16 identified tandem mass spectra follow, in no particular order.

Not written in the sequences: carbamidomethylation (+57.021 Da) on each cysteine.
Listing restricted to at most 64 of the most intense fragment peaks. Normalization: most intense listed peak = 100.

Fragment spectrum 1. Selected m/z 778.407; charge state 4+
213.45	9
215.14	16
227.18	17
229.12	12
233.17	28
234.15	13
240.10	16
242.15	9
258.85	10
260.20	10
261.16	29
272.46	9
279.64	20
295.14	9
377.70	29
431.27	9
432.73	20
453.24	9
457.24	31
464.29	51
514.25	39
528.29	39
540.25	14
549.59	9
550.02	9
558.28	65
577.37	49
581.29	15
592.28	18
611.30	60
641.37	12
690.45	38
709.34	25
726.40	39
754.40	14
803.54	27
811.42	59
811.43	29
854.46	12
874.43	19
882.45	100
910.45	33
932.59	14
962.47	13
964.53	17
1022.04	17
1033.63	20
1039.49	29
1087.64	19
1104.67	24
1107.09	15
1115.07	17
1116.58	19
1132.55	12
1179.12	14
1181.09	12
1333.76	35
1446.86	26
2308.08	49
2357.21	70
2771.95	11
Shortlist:
#1 RYHTPVGAWDSEQHLTQATEILIGFIK [high, 99%]
Elemental formula: C142H216N38O41
Intensity explained: 69%
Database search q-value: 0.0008
Measured neutral mass: 3109.599 Da
Assignments:
882.45	b8
2357.21	y21
558.28	b4
811.42	b7
464.29	y4
577.37	y5
2308.08	b20
726.40	a6
690.45	y6
1333.76	y12
457.24	b3
261.16	int. FI
1039.49	b18^2
377.70	b6^2
233.17	int. FI-28
803.54	y7
1446.86	y13
1104.67	y10
279.64	b4^2
432.73	b8-18^2
1033.63	y9
1087.64	y10-17
592.28	b10^2
964.53	y17^2
227.18	int. IL
1022.04	y18^2
1115.07	y19^2
215.14	int. LT
1179.12	y21^2
932.59	y8
754.40	b6
229.12	b3^2
854.46	a8
260.20	y2
431.27	int. LIGF

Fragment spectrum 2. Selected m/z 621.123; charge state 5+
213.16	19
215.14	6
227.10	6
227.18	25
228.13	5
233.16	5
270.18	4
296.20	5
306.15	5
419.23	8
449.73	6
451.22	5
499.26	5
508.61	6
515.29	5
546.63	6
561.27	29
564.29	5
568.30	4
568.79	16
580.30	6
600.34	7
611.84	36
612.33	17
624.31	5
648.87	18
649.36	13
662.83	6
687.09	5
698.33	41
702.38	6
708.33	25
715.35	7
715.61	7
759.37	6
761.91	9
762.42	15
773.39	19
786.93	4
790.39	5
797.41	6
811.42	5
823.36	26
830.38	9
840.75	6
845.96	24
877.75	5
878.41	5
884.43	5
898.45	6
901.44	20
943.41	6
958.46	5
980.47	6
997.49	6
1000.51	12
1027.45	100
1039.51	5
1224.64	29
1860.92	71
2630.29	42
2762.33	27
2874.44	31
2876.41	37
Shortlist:
#1 ILLDQGQEHTVETPHGVLHVTVHGSGNAR [fairly high, 90%]
Elemental formula: C133H213N43O43
Intensity explained: 25%
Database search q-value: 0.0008
Protein's organism: Danio rerio
Measured neutral mass: 3100.579 Da
Assignments:
2630.29	y25-17
698.33	y7
561.27	y6
2762.33	y26
227.18	b2
761.91	y15-18^2
898.45	y9
980.47	y10-17
702.38	y14^2
546.63	y16^3
449.73	y9^2
580.30	y17^3
797.41	y8
499.26	y10^2
270.18	int. GVL
568.30	b10^2

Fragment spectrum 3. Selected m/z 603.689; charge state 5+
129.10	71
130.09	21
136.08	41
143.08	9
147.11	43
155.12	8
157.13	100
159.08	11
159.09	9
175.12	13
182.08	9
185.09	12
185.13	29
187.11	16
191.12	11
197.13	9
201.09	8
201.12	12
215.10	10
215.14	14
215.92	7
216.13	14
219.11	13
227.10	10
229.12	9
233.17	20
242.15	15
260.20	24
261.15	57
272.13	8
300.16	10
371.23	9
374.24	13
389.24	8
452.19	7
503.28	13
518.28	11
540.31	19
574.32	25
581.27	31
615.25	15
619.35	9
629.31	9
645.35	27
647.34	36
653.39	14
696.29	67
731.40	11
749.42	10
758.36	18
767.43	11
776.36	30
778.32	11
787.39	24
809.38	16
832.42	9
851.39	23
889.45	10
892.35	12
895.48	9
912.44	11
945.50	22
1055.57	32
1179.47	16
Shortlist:
#1 DAQHYYNSEAFGVDFSKPEIAAAEINK [fairly high, 90%]
Elemental formula: C135H196N34O45
Intensity explained: 36%
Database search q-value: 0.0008
Measured neutral mass: 3013.409 Da
Assignments:
129.10	y1-18
261.15	y2
147.11	y1
136.08	immonium Y
1055.57	y10
645.35	y6
574.32	y5
945.50	y18-17^2
130.09	y1-17
1179.47	b10
615.25	b5
503.28	y4
374.24	y3
892.35	b7
159.08	a2
778.32	b6
272.13	int. GVD
452.19	b4

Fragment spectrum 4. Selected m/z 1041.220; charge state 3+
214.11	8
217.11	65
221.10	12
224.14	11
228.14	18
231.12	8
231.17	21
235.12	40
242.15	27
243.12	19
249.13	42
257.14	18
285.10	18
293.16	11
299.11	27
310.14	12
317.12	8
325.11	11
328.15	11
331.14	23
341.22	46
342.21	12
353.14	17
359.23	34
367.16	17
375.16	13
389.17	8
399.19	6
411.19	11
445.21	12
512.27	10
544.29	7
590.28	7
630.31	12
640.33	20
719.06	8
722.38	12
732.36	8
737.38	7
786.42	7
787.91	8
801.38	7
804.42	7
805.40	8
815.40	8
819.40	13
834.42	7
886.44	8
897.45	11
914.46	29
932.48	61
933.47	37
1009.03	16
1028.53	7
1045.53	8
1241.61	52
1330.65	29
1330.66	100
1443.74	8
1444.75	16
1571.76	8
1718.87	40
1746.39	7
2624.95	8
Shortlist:
#1 VPSM(+15.99)LSTSLPTEALQFLQGYLQAATVQLV [fairly high, 90%]
Elemental formula: C141H229N33O44S
Intensity explained: 41%
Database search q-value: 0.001
Protein's organism: Danio rerio
Measured neutral mass: 3120.638 Da
Assignments:
1330.66	b13
932.48	b9
1241.61	b12-18
341.22	y3-18
1718.87	b16
359.23	y3
914.46	b9-18
231.17	y2
640.33	int. PTEALQ
819.40	b8
310.14	int. PTE-18
445.21	int. PSM(+15.99)L
328.15	int. PTE
512.27	int. PTEAL
1443.74	b14
732.36	b7
801.38	b8-18
399.19	int. PTEA

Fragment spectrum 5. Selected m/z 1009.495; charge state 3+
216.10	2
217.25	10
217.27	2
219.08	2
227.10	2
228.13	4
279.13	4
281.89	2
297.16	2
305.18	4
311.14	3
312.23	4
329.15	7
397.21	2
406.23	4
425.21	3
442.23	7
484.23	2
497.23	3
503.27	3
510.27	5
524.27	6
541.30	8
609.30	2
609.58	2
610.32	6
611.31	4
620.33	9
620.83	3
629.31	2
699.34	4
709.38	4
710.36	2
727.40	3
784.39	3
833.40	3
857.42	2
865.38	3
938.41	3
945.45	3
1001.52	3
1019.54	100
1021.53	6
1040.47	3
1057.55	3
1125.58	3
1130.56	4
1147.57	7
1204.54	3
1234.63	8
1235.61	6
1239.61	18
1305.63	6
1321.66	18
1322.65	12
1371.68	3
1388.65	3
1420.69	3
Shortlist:
#1 QEALVSVQDSLSMMSVSSQPSSQTLTSAK [fairly high, 90%]
Elemental formula: C124H212N34O49S2
Intensity explained: 63%
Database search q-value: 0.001
Protein's organism: Danio rerio
Measured neutral mass: 3025.463 Da
Assignments:
1019.54	y10
1321.66	y13
1239.61	b12-18
1234.63	y12
541.30	b5
442.23	b4
329.15	b3
610.32	b6-18
524.27	b5-17
510.27	y10^2
406.23	y4
305.18	y3
611.31	b6-17
228.13	int. VQ
709.38	b7-18
1130.56	y11-17
1001.52	y10-18
425.21	b4-17
311.14	b3-18
727.40	b7
216.10	int. SQ
609.30	y12-17^2
219.08	int. SM
710.36	b7-17

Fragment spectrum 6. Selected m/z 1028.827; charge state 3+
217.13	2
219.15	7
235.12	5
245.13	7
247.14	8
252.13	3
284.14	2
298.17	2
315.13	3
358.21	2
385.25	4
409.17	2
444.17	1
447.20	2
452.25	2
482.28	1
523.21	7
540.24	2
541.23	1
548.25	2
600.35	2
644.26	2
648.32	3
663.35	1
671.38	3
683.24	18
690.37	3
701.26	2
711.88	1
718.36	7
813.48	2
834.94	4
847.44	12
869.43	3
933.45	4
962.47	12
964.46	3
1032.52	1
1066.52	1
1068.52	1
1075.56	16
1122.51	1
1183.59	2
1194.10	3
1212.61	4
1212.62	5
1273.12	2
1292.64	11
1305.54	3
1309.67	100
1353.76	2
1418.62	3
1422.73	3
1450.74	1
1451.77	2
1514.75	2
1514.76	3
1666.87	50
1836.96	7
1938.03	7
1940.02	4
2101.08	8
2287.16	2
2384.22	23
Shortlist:
#1 EPAENCPWYTGLPFIPHLDSLPNFNR [high, 98%]
Elemental formula: C142H202N36O40S
Intensity explained: 80%
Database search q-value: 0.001
Protein's organism: Danio rerio
Measured neutral mass: 3083.459 Da
Assignments:
1309.67	y11
1666.87	y14
2384.22	y20
683.24	b6-18
1075.56	y9
847.44	y7
962.47	y8
1292.64	y11-17
2101.08	y18
1938.03	y17
523.21	b5-18
1836.96	y16
245.13	int. PF
718.36	int. PWYTGL
1212.62	y10
235.12	int. PH
1422.73	y12
1418.62	b12
315.13	int. AEN
1305.54	b11
358.21	int. LPF
409.17	b4-18
217.13	int. PF-28
1183.59	y20-18^2
284.14	int. PW
2287.16	y19
701.26	b6
548.25	int. PWYT
447.20	int. PWY
711.88	y12^2
541.23	b5
444.17	int. CPW

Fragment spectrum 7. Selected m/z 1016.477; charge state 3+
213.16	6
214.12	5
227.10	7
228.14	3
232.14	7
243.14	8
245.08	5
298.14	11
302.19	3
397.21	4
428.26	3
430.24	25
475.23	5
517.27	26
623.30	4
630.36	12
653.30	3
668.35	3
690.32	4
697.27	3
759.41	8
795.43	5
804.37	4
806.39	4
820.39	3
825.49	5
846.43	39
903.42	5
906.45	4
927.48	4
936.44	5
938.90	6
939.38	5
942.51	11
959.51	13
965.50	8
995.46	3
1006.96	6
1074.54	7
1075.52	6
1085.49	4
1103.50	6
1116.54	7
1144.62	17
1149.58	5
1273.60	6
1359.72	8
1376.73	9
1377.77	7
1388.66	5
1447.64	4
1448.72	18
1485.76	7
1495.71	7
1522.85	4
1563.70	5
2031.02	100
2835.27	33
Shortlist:
#1 VIPELDRYEAEGLDEDEDLSELSPSAR [fairly high, 90%]
Elemental formula: C129H203N33O52
Intensity explained: 35%
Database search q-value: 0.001
Protein's organism: Danio rerio
Measured neutral mass: 3046.409 Da
Assignments:
846.43	y8
2835.27	y25
517.27	y5
430.24	y4
959.51	y9
630.36	y6
942.51	y9-17
759.41	y7
1485.76	b13
1074.54	y10
213.16	b2
1447.64	y13

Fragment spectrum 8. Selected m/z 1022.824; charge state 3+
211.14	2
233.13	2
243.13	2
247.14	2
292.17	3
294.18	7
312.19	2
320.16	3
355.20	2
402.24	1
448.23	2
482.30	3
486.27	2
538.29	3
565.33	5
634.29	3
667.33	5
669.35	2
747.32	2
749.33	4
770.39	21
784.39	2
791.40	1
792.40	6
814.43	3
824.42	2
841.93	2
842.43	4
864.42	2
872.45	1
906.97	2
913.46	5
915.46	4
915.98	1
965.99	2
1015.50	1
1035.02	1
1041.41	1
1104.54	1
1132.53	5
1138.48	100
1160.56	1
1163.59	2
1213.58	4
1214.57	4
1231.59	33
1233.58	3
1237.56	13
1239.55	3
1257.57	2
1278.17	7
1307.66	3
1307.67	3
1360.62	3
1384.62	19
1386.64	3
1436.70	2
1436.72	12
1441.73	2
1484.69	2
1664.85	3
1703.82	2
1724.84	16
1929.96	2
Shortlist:
#1 RQQQQTPPTLEEFVFVPYEDADCLR [high, 99%]
Elemental formula: C135H204N36O44S
Intensity explained: 60%
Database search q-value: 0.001
Protein's organism: Danio rerio
Measured neutral mass: 3065.450 Da
Assignments:
1138.48	y9
770.39	b6
1384.62	y11
1237.56	y10
1436.72	b12
294.18	int. PTL-18
792.40	b13^2
667.33	int. PPTLEE
749.33	y6
842.43	b14^2 M+1
915.46	b15^2
1664.85	b14-18
1307.67	b11
634.29	y5
538.29	int. PPTLE
448.23	y3
841.93	b14^2
312.19	int. PTL
669.35	b5
247.14	int. FV
243.13	int. LE
1041.41	y8

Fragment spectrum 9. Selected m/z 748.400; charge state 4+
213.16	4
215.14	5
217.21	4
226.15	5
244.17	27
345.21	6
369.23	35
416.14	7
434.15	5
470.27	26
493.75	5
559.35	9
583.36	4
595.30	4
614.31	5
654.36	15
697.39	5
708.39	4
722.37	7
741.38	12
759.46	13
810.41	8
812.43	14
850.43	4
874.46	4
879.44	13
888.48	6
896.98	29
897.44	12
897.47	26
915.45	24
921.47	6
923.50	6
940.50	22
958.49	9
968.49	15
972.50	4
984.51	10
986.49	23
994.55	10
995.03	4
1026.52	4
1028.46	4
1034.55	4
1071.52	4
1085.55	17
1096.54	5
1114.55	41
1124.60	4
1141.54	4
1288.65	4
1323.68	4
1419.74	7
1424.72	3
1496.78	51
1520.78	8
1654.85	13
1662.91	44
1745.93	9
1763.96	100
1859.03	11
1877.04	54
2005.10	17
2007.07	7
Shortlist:
#1 ITRPADSSSAQLTGLRPDTTYTVTLTPK [fairly high, 90%]
Elemental formula: C129H216N36O45
Intensity explained: 56%
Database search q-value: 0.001
Protein's organism: Danio rerio
Measured neutral mass: 2989.571 Da
Assignments:
1763.96	y16
1877.04	y17
1662.91	y15
1114.55	b11
244.17	y2
915.45	b9
986.49	b10
2005.10	y18
654.36	b6
968.49	b10-18
759.46	y7
897.44	b9-18
1859.03	y17-18
984.51	b19^2
994.55	y18-17^2
559.35	y5
1745.93	y16-18
958.49	a10
810.41	b8-18
345.21	y3
614.31	b12^2
493.75	b10^2
226.15	y2-18
215.14	b2
1096.54	b11-18
1026.52	b20-17^2
1323.68	b25^2

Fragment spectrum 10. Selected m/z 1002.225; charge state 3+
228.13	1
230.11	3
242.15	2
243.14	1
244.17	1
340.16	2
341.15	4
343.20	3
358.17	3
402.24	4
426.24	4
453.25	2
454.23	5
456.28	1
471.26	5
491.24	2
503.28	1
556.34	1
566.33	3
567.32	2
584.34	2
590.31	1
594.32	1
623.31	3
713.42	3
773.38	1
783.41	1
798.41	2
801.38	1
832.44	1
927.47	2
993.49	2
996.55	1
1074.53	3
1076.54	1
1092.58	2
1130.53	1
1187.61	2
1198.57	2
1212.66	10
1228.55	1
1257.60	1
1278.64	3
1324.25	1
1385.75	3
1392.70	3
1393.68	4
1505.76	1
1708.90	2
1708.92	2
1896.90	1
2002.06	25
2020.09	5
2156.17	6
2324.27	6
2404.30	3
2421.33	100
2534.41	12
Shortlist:
#1 QTGAILPPAPFQEIRPPPPAAAAPLTPSAK [fairly high, 90%]
Elemental formula: C139H222N36O38
Intensity explained: 65%
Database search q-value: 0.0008
Protein's organism: Danio rerio
Measured neutral mass: 3003.653 Da
Assignments:
2421.33	y24
2534.41	y25
2324.27	y23
2156.17	y21
454.23	b5-17
471.26	b5
341.15	b4-17
402.24	y4
566.33	b6-18
358.17	b4
2404.30	y24-17
343.20	int. TGAI
713.42	y7
230.11	b2
1385.75	b28-17^2
584.34	b6
453.25	b5-18
242.15	int. GAI
340.16	b4-18
996.55	prec-17^3
556.34	a6
503.28	y5
1324.25	y26^2
243.14	y5-18^2

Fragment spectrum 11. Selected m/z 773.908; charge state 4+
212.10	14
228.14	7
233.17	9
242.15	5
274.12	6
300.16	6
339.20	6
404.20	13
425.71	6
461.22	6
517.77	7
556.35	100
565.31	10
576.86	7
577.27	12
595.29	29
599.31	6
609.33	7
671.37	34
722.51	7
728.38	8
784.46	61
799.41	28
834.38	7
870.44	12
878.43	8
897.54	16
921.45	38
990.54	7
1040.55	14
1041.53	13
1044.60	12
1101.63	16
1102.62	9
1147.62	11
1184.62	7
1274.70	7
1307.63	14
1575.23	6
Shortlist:
#1 ENHLTPGTALCLLEAQAATGFIIDPIQAK [fairly high, 90%]
Elemental formula: C137H222N36O43S
Intensity explained: 64%
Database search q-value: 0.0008
Protein's organism: Danio rerio
Measured neutral mass: 3091.603 Da
Assignments:
556.35	y5
784.46	y7
921.45	b9
671.37	y6
595.29	b5
1101.63	y10
897.54	y8
1307.63	b12
577.27	b5-18
1044.60	y9
728.38	y14-17^2
517.77	b10^2
425.71	b8^2
461.22	b9^2
339.20	int. PIQ
274.12	int. LC
242.15	int. IQ

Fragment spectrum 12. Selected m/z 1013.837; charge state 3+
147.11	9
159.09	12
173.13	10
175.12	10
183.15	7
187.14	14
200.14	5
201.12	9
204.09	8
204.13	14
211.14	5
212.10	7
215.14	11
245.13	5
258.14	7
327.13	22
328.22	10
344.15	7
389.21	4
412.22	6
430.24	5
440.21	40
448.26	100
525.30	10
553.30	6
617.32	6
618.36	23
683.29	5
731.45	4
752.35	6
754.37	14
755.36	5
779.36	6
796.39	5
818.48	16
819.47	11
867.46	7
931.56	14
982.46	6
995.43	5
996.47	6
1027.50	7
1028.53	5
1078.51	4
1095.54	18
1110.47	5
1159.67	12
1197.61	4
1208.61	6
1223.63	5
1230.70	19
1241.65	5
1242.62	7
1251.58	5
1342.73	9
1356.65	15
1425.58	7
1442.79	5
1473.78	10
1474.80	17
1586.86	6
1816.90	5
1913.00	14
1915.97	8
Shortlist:
#1 TLLIVSHDQSFLDDVCTDIIHLDNQK [fairly high, 90%]
Elemental formula: C132H211N35O45S
Intensity explained: 16%
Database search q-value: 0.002
Protein's organism: Danio rerio
Measured neutral mass: 3038.489 Da
Assignments:
1356.65	y11
187.14	a2
754.37	y6
215.14	b2
328.22	b3
147.11	y1
867.46	y7
258.14	y2-17
617.32	y5
1241.65	b11
1223.63	b11-18
389.21	y3
1078.51	b19-17^2

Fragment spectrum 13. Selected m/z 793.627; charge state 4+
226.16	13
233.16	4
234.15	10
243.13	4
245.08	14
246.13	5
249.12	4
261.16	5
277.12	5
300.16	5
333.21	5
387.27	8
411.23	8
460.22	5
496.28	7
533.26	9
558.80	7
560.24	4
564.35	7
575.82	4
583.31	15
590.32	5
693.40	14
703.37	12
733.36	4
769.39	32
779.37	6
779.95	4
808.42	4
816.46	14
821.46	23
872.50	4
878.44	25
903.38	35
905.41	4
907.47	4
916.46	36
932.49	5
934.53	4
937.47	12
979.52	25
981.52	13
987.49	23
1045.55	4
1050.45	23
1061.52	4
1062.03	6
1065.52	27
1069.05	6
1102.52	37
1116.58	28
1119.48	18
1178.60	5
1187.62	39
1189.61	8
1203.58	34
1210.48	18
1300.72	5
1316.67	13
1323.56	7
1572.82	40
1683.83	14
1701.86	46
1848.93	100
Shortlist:
#1 VPAYQGDDGFCLFESNAIAHYLSNDVLR [fairly high, 90%]
Elemental formula: C141H207N37O45S
Intensity explained: 53%
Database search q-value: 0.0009
Protein's organism: Danio rerio
Measured neutral mass: 3170.479 Da
Assignments:
1848.93	y16
1701.86	y15
1572.82	y14
1187.62	y10
916.46	y16-17^2
903.38	b9
1116.58	y9
979.52	y8
1050.45	b10
1210.48	b11
816.46	y7
1683.83	y15-18
981.52	y17^2
703.37	y6
387.27	y3
558.80	y9^2
1323.56	b12
261.16	int. LF
300.16	y5-17^2
277.12	int. FE
1300.72	y11
233.16	int. LF-28
249.12	int. FE-28
1061.52	y18^2

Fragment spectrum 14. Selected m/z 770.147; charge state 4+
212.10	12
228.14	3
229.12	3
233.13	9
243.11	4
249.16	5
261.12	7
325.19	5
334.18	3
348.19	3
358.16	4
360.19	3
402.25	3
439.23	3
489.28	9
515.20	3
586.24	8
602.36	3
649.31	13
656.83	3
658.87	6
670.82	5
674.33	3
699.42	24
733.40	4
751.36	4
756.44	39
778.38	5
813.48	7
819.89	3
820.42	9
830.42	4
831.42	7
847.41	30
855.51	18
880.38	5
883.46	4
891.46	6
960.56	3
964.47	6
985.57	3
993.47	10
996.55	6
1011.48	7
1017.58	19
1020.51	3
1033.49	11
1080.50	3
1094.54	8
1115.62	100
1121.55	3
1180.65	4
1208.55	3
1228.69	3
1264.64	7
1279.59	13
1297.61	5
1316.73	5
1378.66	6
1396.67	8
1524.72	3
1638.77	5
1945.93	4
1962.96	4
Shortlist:
#1 EQSSIHSEISQAVQNPNLPYVGPISGGLR [fairly high, 90%]
Elemental formula: C133H213N39O45
Intensity explained: 62%
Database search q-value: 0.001
Protein's organism: Danio rerio
Measured neutral mass: 3076.559 Da
Assignments:
1115.62	y11
756.44	y8
699.42	y7
855.51	y9
1279.59	b12-18
649.31	b12^2
212.10	int. NP
993.47	b9-18
233.13	int. PY-28
489.28	y5
1396.67	b13
261.12	int. PY
1011.48	b9
1378.66	b13-18
325.19	int. PNL
880.38	b8-18
1638.77	b15
1297.61	b12
1945.93	b18-17
1962.96	b18
243.11	int. QN
1524.72	b14
360.19	int. PYV
1228.69	y12
819.89	b15^2
228.14	int. VQ
1208.55	b11-18
602.36	y6
1080.50	b10-18
402.25	y4
439.23	int. VQNP

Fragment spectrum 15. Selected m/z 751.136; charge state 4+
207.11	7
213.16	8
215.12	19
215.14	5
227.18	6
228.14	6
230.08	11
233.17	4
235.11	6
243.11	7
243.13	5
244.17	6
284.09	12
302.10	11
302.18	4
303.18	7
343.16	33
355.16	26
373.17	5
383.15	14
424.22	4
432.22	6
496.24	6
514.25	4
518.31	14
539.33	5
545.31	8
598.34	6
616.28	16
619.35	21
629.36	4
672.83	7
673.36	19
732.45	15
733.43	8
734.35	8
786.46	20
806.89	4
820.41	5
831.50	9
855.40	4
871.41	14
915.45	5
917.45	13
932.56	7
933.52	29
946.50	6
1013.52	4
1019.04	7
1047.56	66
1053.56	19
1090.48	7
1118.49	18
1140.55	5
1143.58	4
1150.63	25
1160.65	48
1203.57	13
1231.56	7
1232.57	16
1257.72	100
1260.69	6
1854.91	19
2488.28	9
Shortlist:
#1 EGDVILSNHPCAGGSHLPDLTVITPVFR [fairly high, 90%]
Elemental formula: C132H209N37O41S
Intensity explained: 28%
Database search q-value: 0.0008
Protein's organism: Danio rerio
Measured neutral mass: 3000.515 Da
Assignments:
1257.72	y11
619.35	y5
732.45	y6
383.15	b4-18
518.31	y4
284.09	b3-18
302.10	b3
831.50	y7
2488.28	y23
932.56	y8
1019.04	y19^2
496.24	b5-18
629.36	y11^2
514.25	b5

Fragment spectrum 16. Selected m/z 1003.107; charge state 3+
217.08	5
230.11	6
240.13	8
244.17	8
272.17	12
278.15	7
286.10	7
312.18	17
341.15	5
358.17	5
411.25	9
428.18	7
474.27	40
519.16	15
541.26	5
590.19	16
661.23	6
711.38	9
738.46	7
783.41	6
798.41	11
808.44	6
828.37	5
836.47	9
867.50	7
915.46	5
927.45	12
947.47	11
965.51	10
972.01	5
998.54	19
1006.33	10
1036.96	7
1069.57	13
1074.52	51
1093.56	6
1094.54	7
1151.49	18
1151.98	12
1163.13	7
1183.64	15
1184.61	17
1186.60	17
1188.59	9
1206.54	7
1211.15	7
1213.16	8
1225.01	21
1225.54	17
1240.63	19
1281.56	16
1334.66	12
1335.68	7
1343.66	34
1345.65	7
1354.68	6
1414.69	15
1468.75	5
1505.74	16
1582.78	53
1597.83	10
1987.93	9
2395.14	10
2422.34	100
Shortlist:
#1 AASSELFDDDEDDEDLFQESFKPVMK [fairly high, 90%]
Elemental formula: C130H191N29O51S
Intensity explained: 20%
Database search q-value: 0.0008
Protein's organism: Danio rerio
Measured neutral mass: 3006.299 Da
Assignments:
474.27	y4
1225.01	y20^2
1240.63	y10
1151.49	y19^2
1281.56	y21^2
965.51	y8
836.47	y7
278.15	y2
428.18	b5-18
1093.56	y9
230.11	b3
541.26	b6-18
1468.75	y12

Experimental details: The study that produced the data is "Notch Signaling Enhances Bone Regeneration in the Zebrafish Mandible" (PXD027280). The sample analysed here came from Danio rerio. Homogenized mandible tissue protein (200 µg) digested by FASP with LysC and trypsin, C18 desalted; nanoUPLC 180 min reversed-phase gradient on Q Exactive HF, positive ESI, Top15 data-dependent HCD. enzyme=trypsin. The spectra were recorded on Q Exactive HF. Note that fragments of known charge are reported as if singly charged.